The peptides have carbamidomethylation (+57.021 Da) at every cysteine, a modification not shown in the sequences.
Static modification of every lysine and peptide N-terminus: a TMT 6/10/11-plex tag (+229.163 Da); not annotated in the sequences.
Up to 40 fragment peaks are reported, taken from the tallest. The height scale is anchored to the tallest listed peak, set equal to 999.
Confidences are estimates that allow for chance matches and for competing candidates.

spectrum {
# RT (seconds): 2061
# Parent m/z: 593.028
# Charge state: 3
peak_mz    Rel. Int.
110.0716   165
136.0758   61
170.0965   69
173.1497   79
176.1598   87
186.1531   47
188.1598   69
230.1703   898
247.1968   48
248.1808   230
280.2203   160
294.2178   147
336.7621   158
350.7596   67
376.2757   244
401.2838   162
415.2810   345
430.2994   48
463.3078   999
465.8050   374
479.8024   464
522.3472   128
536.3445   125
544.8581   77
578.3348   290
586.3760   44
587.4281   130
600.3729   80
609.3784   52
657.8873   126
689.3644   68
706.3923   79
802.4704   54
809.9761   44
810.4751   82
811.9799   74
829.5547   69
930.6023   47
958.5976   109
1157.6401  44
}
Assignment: KIEELQN(deam)SK
P(correct): 99%
Matched intensity: 65% | Backbone bonds with an ion: 8 of 8 | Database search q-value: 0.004 | Precursor neutral mass: 1776.062 Da
Peak annotations: 463.3078 y2 | 230.1703 tag ion | 479.8024 b4^2+ | 415.2810 b3^2+ | 578.3348 y3 | 376.2757 y1 | 294.2178 b1^2+ | 587.4281 b1 | 657.8873 b7^2+ | 536.3445 b5^2+ | 958.5976 b4 | 600.3729 b6^2+ | 706.3923 y4 | 829.5547 b3 | 689.3644 y4-NH3 | 350.7596 b2^2+ | 930.6023 a4

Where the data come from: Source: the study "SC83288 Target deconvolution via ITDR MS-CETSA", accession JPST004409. The sample material stems from Plasmodium falciparum. Proteins were cut into peptides with trypsin. MS2 spectra: HCD, acquired on Q Exactive.